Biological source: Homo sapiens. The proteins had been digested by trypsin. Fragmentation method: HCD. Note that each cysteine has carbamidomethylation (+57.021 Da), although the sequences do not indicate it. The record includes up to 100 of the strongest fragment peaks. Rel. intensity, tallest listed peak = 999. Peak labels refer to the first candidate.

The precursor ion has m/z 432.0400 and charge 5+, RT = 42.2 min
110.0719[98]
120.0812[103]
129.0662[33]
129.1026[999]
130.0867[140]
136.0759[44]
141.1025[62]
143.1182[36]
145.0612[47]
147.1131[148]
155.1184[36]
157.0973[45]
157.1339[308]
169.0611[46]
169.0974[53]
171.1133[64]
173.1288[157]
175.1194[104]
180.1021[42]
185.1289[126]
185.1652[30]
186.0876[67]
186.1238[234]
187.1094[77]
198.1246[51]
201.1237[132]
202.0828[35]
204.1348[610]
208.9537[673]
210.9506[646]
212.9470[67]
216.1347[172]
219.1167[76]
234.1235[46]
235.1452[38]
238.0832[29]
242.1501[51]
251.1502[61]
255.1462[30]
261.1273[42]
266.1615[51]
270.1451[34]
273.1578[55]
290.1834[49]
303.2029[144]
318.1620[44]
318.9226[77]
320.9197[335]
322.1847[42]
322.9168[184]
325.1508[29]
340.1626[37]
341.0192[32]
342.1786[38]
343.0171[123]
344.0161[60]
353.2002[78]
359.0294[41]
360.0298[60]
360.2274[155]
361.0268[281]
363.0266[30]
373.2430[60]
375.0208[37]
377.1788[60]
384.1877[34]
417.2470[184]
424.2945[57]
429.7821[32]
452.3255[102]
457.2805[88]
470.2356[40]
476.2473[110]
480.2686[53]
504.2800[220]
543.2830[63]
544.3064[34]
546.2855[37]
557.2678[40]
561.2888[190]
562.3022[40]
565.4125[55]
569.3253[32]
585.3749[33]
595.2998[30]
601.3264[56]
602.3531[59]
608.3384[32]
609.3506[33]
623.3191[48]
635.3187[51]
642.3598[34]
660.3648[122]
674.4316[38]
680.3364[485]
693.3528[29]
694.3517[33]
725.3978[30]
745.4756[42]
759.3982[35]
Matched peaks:
| m/z | ion |
|---|---|
| 147.1131 | y_1 +K |
| 204.1348 | y_2 +G |
| 303.2029 | y_3 +V |
| 360.2274 | y_4 +G |
| 417.2470 | y_5 +G |
| 504.2800 | y_6 +S |
| 660.3648 | y_8 +VG |
| 216.1347 | b_2 +SK |
| 273.1578 | b_3 +G |
| 759.3982 | b_8 |
| 569.3253 | b_11++ +LHK |
| 129.1026 | y_1-H2O |
| 130.0867 | y_1-NH3 |
| 186.1238 | y_2-H2O |
| 187.1094 | y_2-NH3 |
| 543.2830 | y_7-H2O |
| 642.3598 | y_8-H2O |
| 198.1246 | b_2-H2O |
| 255.1462 | b_3-H2O |
| 384.1877 | b_4-NH3 |
| 470.2356 | b_5-H2O |
| 557.2678 | b_6-H2O |
| 202.0828 | int GSG |
| 110.0719 | imm(H) |
Candidates:
* SKGQSSLALHKVIM(+15.99)VGSGGVGK (90%)
Modifications: oxidation on M14 | Theoretical neutral mass: 2155.1783 Da | Precursor error: -6.8 ppm | Intensity explained: 35% | Taxon: Homo sapiens | Observed mass: 2155.164 Da